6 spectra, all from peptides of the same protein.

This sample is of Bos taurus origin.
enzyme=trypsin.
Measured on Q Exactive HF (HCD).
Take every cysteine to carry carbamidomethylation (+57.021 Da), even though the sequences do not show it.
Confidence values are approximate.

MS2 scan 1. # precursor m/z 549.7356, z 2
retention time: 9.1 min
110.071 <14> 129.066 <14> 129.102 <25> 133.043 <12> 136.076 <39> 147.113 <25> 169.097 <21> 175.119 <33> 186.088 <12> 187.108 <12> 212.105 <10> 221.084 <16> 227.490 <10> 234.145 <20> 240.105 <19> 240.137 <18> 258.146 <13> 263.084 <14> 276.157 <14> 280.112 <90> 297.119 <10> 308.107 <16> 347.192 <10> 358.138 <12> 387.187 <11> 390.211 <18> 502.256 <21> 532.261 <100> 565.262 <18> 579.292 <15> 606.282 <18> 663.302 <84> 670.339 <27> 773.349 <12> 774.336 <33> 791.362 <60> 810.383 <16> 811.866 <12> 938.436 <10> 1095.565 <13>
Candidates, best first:
* CFQGSEGASR 99%
Peaks accounted for:
129.066,internal-GA
133.043,a1
175.119,y1
186.088,internal-QG
280.112,a2
308.107,b2
390.211,y4
606.282,y6
663.302,y7
773.349,y8-18
774.336,y8-17
791.362,y8
938.436,y9

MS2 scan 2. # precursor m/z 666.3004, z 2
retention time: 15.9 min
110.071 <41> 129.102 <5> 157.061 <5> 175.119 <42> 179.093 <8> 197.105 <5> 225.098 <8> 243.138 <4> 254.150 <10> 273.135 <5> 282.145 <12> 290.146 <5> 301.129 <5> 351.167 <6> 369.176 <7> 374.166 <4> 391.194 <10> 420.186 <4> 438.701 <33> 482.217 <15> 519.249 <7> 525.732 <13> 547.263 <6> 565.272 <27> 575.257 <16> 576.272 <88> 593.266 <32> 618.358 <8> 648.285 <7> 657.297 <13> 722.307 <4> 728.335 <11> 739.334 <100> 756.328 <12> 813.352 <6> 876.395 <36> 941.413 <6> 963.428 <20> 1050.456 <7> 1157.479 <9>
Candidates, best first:
* (pyro)-QGLSSHYGQTDR 99%
Peaks accounted for:
110.071,immonium H
175.119,y1
197.105,internal-SH-28
225.098,internal-SH
254.150,a3
273.135,internal-HY-28
282.145,b3
290.146,y2
301.129,internal-HY
351.167,b4-18
369.176,b4
374.166,y3-17
391.194,y3
438.701,y7(2+)
482.217,y8(2+)
519.249,y4
525.732,y9(2+)
565.272,a6
575.257,b6-18
576.272,y5
593.266,b6
657.297,prec-18(2+)
722.307,y6-17
728.335,a7
739.334,y6
756.328,b7
813.352,b8
876.395,y7
941.413,b9
963.428,y8
1050.456,y9
1157.479,b11

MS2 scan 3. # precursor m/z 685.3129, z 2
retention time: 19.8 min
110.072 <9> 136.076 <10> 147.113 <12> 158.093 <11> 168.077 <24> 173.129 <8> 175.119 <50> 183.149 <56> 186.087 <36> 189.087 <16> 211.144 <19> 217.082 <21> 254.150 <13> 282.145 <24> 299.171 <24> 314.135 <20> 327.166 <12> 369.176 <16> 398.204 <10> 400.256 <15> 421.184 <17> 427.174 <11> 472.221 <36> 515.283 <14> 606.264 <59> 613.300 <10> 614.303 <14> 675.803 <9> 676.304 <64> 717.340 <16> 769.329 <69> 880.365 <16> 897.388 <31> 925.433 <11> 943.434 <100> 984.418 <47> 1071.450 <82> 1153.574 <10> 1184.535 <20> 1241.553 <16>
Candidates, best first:
* QGLSSQYGQMDR 99%
Peaks accounted for:
136.076,immonium Y
158.093,a2
168.077,b2-18
175.119,y1
186.087,b2
282.145,b3-17
299.171,b3
369.176,b4-17
421.184,y3
606.264,y5
676.304,prec-18(2+)
769.329,y6
880.365,y7-17
897.388,y7
984.418,y8
1071.450,y9
1184.535,y10
1241.553,y11

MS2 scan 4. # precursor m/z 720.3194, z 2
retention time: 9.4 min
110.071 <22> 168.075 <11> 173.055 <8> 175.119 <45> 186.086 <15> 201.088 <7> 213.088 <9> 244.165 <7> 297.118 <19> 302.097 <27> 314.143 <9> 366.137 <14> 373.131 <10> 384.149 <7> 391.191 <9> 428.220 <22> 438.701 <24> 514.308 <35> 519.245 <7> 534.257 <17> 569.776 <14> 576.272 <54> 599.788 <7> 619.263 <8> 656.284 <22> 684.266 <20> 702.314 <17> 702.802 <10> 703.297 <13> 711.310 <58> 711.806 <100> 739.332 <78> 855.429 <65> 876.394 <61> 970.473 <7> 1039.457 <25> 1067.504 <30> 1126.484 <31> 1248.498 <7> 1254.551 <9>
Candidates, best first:
* QGQSYHYGQTDR 99%
Peaks accounted for:
110.071,immonium H
168.075,b2-18
175.119,y1
186.086,b2
297.118,b3-17
314.143,b3
384.149,b4-17
391.191,y3
438.701,y7(2+)
519.245,y4
576.272,y5
619.263,y10-17(2+)
656.284,y11(2+)
684.266,b6-17
711.310,prec-18(2+)
711.806,prec-17(2+)
739.332,y6
876.394,y7
1039.457,y8
1126.484,y9
1248.498,b11-17
1254.551,y10

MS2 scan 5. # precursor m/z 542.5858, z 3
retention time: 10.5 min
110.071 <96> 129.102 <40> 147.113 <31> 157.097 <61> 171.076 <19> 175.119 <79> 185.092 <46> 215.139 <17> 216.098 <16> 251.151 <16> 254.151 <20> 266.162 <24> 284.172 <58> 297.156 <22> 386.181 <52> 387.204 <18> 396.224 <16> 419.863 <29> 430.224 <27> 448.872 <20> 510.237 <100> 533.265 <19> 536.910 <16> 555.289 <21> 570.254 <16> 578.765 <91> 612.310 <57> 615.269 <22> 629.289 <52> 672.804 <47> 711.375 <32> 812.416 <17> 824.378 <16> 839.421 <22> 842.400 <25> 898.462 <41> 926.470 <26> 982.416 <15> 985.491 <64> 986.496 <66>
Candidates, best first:
* (pyro)-QGLSTHCSQTRPDR 99%
Peaks accounted for:
110.071,immonium H
175.119,y1
216.098,internal-SQ
254.151,a3
387.204,y3
430.224,y7(2+)
448.872,y11(3+)
510.237,y8(2+)
536.910,prec-17(3+)
570.254,y9-17(2+)
578.765,y9(2+)
629.289,y10(2+)
672.804,y11(2+)
842.400,y7-17
982.416,b9

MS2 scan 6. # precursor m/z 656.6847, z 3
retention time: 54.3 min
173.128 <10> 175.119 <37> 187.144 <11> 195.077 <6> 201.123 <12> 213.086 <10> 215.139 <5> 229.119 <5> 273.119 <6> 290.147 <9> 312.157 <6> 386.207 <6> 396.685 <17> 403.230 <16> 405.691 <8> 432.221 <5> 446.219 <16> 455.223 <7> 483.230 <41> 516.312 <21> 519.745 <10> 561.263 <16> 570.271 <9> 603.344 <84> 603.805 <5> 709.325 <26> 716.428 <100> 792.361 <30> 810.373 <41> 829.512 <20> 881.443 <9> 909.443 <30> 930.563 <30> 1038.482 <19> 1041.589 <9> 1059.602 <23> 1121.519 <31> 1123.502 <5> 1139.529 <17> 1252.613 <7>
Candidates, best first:
* RPNDPETVETILSLLDR 99%
Peaks accounted for:
173.128,internal-TV-28
175.119,y1
187.144,internal-TI-28
201.123,internal-TV
213.086,internal-DP
215.139,internal-TI
229.119,internal-VE
273.119,y2-17
290.147,y2
386.207,y3-17
396.685,b7-18(2+)
403.230,y3
405.691,b7(2+)
446.219,b8-18(2+)
455.223,b8(2+)
483.230,b4
516.312,y4
519.745,b9(2+)
561.263,b10-18(2+)
570.271,b10(2+)
603.344,y5
709.325,b6
716.428,y6
792.361,b7-18
810.373,b7
829.512,y7
881.443,a8
909.443,b8
930.563,y8
1038.482,b9
1041.589,y9-18
1059.602,y9
1121.519,b10-18
1139.529,b10
1252.613,b11

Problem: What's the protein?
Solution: Repetin (RPTN, A0A3Q1M4I0).

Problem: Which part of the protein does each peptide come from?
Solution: RPNDPETVETILSLLDR (47-63), QGLSTHCSQTRPDR (294-307), QGQSYHYGQTDR (308-319), QGLSSHYGQTDR (344-355), QGLSSQYGQMDR (392-403), CFQGSEGASR (783-792).

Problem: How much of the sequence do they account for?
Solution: Coverage by residue: 77 of 1236 (6%).